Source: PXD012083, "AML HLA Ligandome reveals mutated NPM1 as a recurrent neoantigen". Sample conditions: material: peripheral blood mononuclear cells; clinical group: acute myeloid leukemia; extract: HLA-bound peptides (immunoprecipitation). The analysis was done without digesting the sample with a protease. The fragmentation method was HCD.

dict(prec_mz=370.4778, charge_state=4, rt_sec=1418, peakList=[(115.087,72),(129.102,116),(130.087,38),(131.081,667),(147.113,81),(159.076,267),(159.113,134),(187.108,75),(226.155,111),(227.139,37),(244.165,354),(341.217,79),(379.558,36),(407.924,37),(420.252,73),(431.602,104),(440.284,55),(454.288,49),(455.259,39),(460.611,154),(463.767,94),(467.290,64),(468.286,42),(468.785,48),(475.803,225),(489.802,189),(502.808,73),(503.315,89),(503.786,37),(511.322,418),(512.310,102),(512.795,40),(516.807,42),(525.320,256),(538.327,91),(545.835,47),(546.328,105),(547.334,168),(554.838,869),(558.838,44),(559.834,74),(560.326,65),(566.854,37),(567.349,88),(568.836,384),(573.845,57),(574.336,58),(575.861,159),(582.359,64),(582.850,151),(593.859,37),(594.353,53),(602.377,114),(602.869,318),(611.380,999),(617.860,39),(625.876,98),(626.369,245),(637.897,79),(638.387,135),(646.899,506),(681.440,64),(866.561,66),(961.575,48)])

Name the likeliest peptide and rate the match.
VSAAQRGKARPLPK
Reliability: almost certain
Also possible: n/a

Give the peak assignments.
129.102: y1-H2O
130.087: y1-NH3
147.113: y1
159.113: a2
187.108: b2
226.155: y2-H2O
227.139: y2-NH3
244.165: y2
407.924: y11+++
431.602: y12+++
460.611: y13+++
503.315: y9-NH3++
567.349: y10-NH3++
575.861: y10++
602.869: y11-NH3++
611.380: y11++
638.387: y12-NH3++
646.899: y12++
681.440: y6
866.561: y8

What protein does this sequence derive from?
Heterochromatin protein 1-binding protein 3 (HP1BP3, Q5SSJ5), residues 483 to 496.